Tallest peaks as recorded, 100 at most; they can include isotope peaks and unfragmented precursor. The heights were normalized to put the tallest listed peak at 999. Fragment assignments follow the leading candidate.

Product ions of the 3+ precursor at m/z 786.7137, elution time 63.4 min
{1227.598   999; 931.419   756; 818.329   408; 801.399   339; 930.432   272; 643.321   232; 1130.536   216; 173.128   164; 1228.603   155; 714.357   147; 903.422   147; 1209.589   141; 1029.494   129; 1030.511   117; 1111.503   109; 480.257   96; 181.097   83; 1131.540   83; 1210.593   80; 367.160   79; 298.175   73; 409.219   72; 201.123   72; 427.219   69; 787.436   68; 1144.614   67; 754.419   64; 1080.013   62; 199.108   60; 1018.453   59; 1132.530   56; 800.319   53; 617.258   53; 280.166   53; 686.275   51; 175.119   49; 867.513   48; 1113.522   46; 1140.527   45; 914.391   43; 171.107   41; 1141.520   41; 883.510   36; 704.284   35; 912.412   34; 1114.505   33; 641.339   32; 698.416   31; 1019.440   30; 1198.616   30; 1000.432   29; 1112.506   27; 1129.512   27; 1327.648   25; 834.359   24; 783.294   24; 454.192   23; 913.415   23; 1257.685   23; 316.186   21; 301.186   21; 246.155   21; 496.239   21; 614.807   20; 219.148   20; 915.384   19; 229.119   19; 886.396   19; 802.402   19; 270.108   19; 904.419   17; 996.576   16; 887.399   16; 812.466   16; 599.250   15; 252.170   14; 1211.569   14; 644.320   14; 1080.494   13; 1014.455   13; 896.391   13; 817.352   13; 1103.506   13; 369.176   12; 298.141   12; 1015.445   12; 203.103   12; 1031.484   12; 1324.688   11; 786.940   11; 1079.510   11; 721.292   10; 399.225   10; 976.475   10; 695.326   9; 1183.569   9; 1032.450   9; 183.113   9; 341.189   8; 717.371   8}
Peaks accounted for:
y(1) +R	175.12
y(2) +A	246.16
y(3) +Y	409.22
y(4) +A	480.26
y(5) +Y	643.32
y(6) +A	714.36
y(7) +S	801.40
y(8) +E	930.43
y(9) +V	1029.49
y(10) +T	1130.54
y(11) +P	1227.60
y(20)(2+)	1079.51
b(2) +TV	201.12
b(3) +P	298.18
b(10)	1018.45
y(8)-H2O	912.41
y(11)-H2O	1209.59
b(2)-H2O	183.11
b(3)-H2O	280.17
b(9)-H2O	886.40
b(10)-H2O	1000.43
b(11)-H2O	1113.52
b(11)-NH3	1114.51
b(12)-NH3	1211.57
a(2)	173.13
internal PT-H2O	181.10
internal PT	199.11
internal VE	229.12
internal PGD	270.11
internal PPGD	367.16
internal PTVE	427.22
internal PPGDS	454.19
internal PPGDSY	617.26
y(5) M+1	644.32
y(7) M+1	802.40
b(9)-H2O M+1	887.40
y(8)-H2O M+1	913.42
y(10) M+1	1131.54
y(11)-H2O M+1	1210.59
y(11) M+1	1228.60
Call: TVPPGDSYSNIPTVESAYAYAR, 99%
Modifications: none | Elemental formula: C105H156N26O36 | Bonds covered: 14 of 21 | Organism: Sordaria macrospora | Observed mass: 2357.119 Da | Order not shown by the fragments: T1-V2, P4-N10

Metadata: Organism(s): Sordaria macrospora. Proteolysis: trypsin.